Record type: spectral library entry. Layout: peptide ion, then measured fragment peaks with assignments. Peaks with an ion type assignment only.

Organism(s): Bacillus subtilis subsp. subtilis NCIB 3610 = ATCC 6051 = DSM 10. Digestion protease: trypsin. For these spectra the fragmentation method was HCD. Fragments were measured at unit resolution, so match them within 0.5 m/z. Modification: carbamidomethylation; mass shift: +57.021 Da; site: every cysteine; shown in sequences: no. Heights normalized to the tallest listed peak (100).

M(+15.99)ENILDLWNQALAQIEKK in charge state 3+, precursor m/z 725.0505
249.11 , 52 a(2)
275.21 , 45 y(2)
277.12 , 71 b(2)
391.16 , 71 b(3)
415.22 , 48 y(7)(2+)
504.14 , 51 b(4)
673.31 , 40 b(11)(2+)
716.42 , 100 y(6)
732.27 , 47 b(6)
829.46 , 61 y(7)
835.75 , 95 y(14)(2+)
949.49 , 55 y(16)(2+)
Chance of being right: 99%

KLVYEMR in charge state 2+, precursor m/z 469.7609
224.20 , 7 b(2)-18
225.13 , 16 b(2)-17
242.25 , 7 b(2)
289.19 , 7 y(2)-17
306.19 , 32 y(2)
313.25 , 4 a(3)
323.28 , 6 b(3)-18
324.24 , 18 b(3)-17
341.24 , 6 b(3)
435.19 , 8 y(3)
436.37 , 3 y(3) 13C
598.16 , 39 y(4)
599.18 , 9 y(4) 13C
633.21 , 3 b(5)
697.23 , 100 y(5)
698.26 , 21 y(5) 13C
764.30 , 3 b(6)
810.32 , 66 y(6)
811.29 , 19 y(6) 13C
Chance of being right: 99%

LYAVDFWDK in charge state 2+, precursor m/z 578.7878
249.17 , 100 a(2)
262.18 , 11 y(2)
277.20 , 39 b(2)
348.15 , 12 b(3)
405.13 , 6 y(6)(2+)
419.30 , 2 a(4)
431.22 , 3 y(3)-17
448.16 , 20 y(3)
595.15 , 19 y(4)
596.19 , 4 y(4) 13C
710.18 , 21 y(5)
711.27 , 6 y(5) 13C
809.31 , 22 y(6)
810.33 , 7 y(6) 13C
880.41 , 79 y(7)
881.45 , 29 y(7) 13C
1043.47 , 17 y(8)
1044.51 , 9 y(8) 13C
Chance of being right: 99%

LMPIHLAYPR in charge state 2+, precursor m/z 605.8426
217.21 , 37 a(2)
245.12 , 10 b(2)
255.17 , 8 y(2)-17
272.17 , 12 y(2)
342.12 , 7 b(3)
378.83 , 100 y(6)(2+)
418.15 , 22 y(3)-17
419.28 , 5 y(3)-17 13C
435.34 , 26 y(7)(2+) or y(3)
483.90 , 100 y(8)(2+)
506.23 , 43 y(4)
507.29 , 8 y(4) 13C
619.30 , 49 y(5)
620.34 , 8 y(5) 13C
756.32 , 48 y(6)
757.36 , 14 y(6) 13C
869.44 , 11 y(7)
966.50 , 69 y(8)
967.52 , 22 y(8) 13C
Chance of being right: 99%

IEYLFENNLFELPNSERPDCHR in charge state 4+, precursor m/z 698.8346
215.16 , 17 a(2)
243.14 , 24 b(2)
260.18 , 86 b(4)(2+)
406.21 , 17 b(3)
472.10 , 19 y(3)
512.46 , 27 b(8)(2+)
553.16 , 40 y(13)(3+)
690.90 , 42 y(11)(2+)
755.28 , 42 y(12)(2+)
829.29 , 100 y(13)(2+)
885.57 , 12 y(14)(2+)
891.40 , 30 b(7)-18
1023.41 , 15 b(8)
1024.42 , 11 b(8) 13C
1137.55 , 9 y(18)(2+)
Chance of being right: 99%

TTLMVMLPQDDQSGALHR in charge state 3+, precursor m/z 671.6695
203.17 , 47 b(2)
298.20 , 100 b(3)-18
312.10 , 23 y(2)
316.19 , 37 b(3)
425.20 , 16 y(3)
429.17 , 14 b(4)-18
447.14 , 27 b(4)
553.20 , 18 y(5)
564.03 , 15 y(10)(2+)
612.17 , 91 y(11)(2+)
640.22 , 34 y(6)
669.18 , 47 y(12)(2+)
768.21 , 26 y(7)
883.32 , 25 y(8)
998.47 , 34 y(9)
999.57 , 26 y(9) 13C
1126.57 , 13 y(10)
Chance of being right: 99%